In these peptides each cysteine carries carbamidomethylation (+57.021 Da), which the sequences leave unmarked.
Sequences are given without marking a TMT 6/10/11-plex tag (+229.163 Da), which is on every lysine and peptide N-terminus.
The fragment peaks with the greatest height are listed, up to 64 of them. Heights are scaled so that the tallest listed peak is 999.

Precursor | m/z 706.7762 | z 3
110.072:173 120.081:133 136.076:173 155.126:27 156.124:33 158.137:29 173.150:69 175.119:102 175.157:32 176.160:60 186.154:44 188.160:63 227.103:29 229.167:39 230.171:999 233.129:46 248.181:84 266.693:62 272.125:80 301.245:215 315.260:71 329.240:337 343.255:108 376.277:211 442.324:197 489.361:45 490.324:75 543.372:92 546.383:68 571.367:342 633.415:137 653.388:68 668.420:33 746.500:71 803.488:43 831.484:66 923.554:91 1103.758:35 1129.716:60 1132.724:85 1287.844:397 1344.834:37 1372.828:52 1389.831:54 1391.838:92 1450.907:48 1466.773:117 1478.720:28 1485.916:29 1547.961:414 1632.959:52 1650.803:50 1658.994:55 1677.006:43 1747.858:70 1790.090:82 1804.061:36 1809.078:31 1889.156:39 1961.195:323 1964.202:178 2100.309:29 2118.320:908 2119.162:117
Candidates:
#1 VLEPYPSKLSGLK, confident, 99%
PTMs: only the fixed ones; Precursor error: -0.0 ppm; Intensity explained: 64%; Backbone bonds with an ion: 11 of 12; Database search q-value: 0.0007; Order not shown by the fragments: P6-S7
Peak annotations: Y immonium = 136.076; cleaved tag = 230.171; a1 = 301.245; b1 = 329.240; y1 = 376.277; b2 = 442.324; y2 = 489.361; a3 = 543.372; y3 = 546.383; b3 = 571.367; y4 = 633.415; b4 = 668.420; y5 = 746.500; a5 = 803.488; b5 = 831.484; y6 = 1103.758; y8 = 1287.844; a8 = 1344.834; b8 = 1372.828; y9 = 1450.907; b9 = 1485.916; y10 = 1547.961; y11-18 = 1658.994; y11 = 1677.006; y12 = 1790.090; precursor = 2118.320

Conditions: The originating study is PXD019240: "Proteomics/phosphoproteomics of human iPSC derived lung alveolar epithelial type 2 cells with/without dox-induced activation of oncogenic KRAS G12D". Sample organism: Homo sapiens. Conditions of this sample: strain: iPSC line with NKX2-1 GFP and SFTPC tdTomato reporters; material: iPSC-derived alveolar epithelial type 2 cells; genotype: doxycycline-inducible KRAS G12D in AAVS1; extract: whole proteome; tmt mix: doxycycline vs vehicle. The protease used was trypsin. Mass spectrometer: Q Exactive HF-X. Fragment peaks have been charge-reduced to 1+ wherever their charge could be determined.